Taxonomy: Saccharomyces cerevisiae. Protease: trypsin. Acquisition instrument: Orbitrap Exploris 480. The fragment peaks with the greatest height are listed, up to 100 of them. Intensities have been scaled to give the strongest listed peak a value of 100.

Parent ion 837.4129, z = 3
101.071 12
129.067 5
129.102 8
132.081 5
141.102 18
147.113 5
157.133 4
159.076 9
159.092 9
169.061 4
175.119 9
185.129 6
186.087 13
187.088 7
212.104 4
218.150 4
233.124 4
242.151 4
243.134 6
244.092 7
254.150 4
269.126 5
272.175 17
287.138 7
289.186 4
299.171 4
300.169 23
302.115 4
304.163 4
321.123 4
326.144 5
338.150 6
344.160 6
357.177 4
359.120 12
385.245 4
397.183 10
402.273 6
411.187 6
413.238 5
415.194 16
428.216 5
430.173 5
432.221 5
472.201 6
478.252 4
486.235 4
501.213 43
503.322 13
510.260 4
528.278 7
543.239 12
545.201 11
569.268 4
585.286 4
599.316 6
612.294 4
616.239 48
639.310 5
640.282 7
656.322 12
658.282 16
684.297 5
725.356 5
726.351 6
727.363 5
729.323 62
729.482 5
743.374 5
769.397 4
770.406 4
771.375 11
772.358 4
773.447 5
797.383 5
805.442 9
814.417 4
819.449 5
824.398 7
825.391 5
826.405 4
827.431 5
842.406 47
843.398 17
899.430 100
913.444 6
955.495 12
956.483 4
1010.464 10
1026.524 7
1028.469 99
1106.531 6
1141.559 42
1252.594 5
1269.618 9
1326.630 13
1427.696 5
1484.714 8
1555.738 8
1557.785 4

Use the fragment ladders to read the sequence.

At charge 3+, a precursor m/z of 837.4129 gives a neutral mass of 2509.217 Da.

y fragments, read from the C-terminus, starting with one water and one proton (19.018):
y1 175.119: +156.101 = R
y2 338.150: +163.031 = M(+31.99)
y3 501.213: +163.063 = Y
y4 616.239: +115.026 = D
y5 729.323: +113.084 = L/I
y7 899.430: +170.107 = a mass that would fit A + V, or G + L/I
y8 1028.469: +129.039 = E
y9 1141.559: +113.090 = L/I
y10 1269.618: +128.059 = Q
y11 1326.630: +57.012 = G
y12 1427.696: +101.066 = T
y13 1484.714: +57.018 = G
y14 1555.738: +71.024 = A
Taking the last y ion from MH+ leaves 954.49 = an unresolved gap

The b-ion series, read from the N-terminus, with a start of 1.007 (one proton):
b2 300.169: +299.162 = a mass that would fit L/I + W
b3 415.194: +115.025 = D
b5 658.282: +243.088 = a mass that would fit D + Q, or E + N, or G + W
b6 771.375: +113.093 = L/I
b7 842.406: +71.031 = A
b8 955.495: +113.089 = L/I
b9 1026.524: +71.029 = A

What the steps support is [299.162 Da]D[243.088 Da]LALAGTGQLE[170.107 Da]LDYM[Dioxidation]R; they leave the rest open. L stands for leucine or isoleucine, which have the same mass.

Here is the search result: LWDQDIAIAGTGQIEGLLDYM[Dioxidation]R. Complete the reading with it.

The gap of 299.162 is LW, calculated 299.163.
The gap of 243.088 is QD, calculated 243.086.
The gap of 170.107 is GL, calculated 170.106.
Its calculated mass is 2509.216 Da, and the precursor gives 2509.217.

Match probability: 90%
What each peak is: imm. Q at 101.071, internal-AG at 129.067, internal-IA-CO at 157.133, internal-GT at 159.076, imm. W at 159.092, y1 at 175.119, internal-IA at 185.129, internal-GQ at 186.087, internal-QI at 242.151, internal-IE at 243.134, internal-DQ at 244.092, internal-TGQ-H2O at 269.126, a2 at 272.175, internal-TGQ at 287.138, internal-GQI at 299.171, b2 at 300.169, internal-WD at 302.115, y2-NH3 at 321.123, y2 at 338.150, internal-QDI at 357.177, internal-DQD at 359.120, b3-H2O at 397.183, internal-DIAI at 413.238, b3 at 415.194, internal-QDIA at 428.216, internal-WDQ at 430.173, internal-DQDI at 472.201, y3 at 501.213, internal-WDQD at 545.201, y4 at 616.239, b5-H2O at 640.282, b5 at 658.282, y5 at 729.323, a6 at 743.374, b6 at 771.375, b7-H2O at 824.398, b7-NH3 at 825.391, y15-NH3^2 at 826.405, b7 at 842.406, y7 at 899.430, b8 at 955.495, y8-H2O at 1010.464, b9 at 1026.524, y8 at 1028.469, y9 at 1141.559, y10-NH3 at 1252.594, y10 at 1269.618, y11 at 1326.630, y12 at 1427.696, y13 at 1484.714, y14 at 1555.738